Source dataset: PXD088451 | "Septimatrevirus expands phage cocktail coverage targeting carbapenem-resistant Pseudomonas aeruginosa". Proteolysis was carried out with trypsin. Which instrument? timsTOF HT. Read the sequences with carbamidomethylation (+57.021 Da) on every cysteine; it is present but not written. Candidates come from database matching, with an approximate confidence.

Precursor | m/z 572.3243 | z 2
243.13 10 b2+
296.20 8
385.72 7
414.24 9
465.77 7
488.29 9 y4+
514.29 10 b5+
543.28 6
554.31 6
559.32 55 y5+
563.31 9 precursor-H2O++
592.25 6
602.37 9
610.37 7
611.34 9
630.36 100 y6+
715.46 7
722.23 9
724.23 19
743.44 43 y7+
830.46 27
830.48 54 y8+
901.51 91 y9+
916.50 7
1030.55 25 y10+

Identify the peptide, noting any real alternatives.
LEASLAALEAR [confident, 99%]